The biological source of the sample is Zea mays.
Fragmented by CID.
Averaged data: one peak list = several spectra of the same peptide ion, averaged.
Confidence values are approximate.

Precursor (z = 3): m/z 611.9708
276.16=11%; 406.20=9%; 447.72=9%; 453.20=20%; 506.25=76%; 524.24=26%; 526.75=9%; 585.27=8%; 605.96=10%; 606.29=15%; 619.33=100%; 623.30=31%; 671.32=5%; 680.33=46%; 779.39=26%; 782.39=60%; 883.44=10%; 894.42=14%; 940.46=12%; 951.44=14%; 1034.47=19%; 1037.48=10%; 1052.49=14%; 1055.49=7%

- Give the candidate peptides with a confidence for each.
  1. SVHEAVGVDGTYLTETR: very high, 99%

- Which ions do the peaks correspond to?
  619.33  y5
506.25  y4
782.39  y6
680.33  b7
623.30  b6
524.24  b5
779.39  b8
453.20  b4
1034.47  b11-H2O
606.29  y11²⁺
1052.49  b11
951.44  b10
894.42  b9
940.46  y8
276.16  y2
883.44  y7
1037.48  y9-H2O
605.96  parent-H2O³⁺
526.75  b11²⁺
447.72  b9²⁺
1055.49  y9

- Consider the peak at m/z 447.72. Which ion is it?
  That peak, m/z 447.72, is b9²⁺: the first 9 residues (SVHEAVGVD), charge 2+.